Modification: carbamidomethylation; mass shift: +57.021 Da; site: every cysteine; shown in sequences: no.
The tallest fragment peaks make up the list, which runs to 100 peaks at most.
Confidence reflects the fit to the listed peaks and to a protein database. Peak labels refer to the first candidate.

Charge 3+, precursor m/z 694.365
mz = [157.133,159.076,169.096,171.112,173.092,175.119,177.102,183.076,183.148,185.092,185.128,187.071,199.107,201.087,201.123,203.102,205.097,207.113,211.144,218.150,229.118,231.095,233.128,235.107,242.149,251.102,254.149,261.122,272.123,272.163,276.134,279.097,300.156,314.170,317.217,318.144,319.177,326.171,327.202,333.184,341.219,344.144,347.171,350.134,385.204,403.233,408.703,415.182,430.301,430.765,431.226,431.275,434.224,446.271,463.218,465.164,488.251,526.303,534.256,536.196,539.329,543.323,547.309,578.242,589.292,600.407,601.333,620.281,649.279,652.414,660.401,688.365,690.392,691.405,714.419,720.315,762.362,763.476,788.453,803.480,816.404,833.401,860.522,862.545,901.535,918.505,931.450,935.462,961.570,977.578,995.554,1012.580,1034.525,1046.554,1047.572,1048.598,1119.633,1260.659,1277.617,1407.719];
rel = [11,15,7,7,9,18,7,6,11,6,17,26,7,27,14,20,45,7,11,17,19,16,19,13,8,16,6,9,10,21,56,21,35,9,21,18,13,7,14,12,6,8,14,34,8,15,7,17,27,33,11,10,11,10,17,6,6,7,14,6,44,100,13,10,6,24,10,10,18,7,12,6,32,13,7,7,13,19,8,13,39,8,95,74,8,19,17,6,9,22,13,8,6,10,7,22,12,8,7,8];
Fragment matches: a2 = 159.08, b2 = 187.07, internal AEA = 272.12, a3 = 272.16, b3 = 300.16, internal LAE = 314.17, y3 = 317.22, internal PYG = 318.14, internal GIIG = 341.22, internal DID = 344.14, internal DYA = 350.13, internal ALAE = 385.20, b4 = 415.18, y4 = 430.30, y8++ = 430.77, internal PYGI = 431.23, internal IDYA = 463.22, b5 = 578.24, y6 = 600.41, internal PYGIIG = 601.33, b6 = 649.28, precursor-H2O+++ = 688.37, b7 = 762.36, y7 = 763.48, b8 = 833.40, y8 = 860.52, y9 = 961.57, y10 = 1048.60, y11 = 1119.63
Ranked matches:
1. ADIDYALAEASTPYGIIGIK (prob. 99%)
Modified residues: none
Molecular formula: C95H149N21O31
Intensity explained: 34%
Bonds covered: 15 of 19
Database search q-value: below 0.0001
Protein: Small ribosomal subunit protein uS3 (rpsC, Q5LW56)
Neutral mass: 2080.073 Da
Order not shown by the fragments: A1-D2, G15-I16, G18-K20
Another precursor seems to contribute: FGAAPTKFDVQDLFPLTGR [z=3] - y1 = 175.12, b2 = 205.10, b3 = 276.13, b4 = 347.17, y4 = 446.27, y5 = 543.32, y6 = 690.39, y7 = 803.48, y8 = 918.51, b9 = 935.46, b10 = 1034.53, y9 = 1046.55, y11 = 1260.66, b12 = 1277.62, y12 = 1407.72

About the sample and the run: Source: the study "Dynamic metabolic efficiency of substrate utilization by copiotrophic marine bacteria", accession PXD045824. Species listed for the study: Alteromonas macleodii and Ruegeria pomeroyi DSS-3. The sample: strain: DSS-3; material: cells; medium: acetate. Protein digestion was performed with trypsin. Data were collected on Orbitrap Fusion.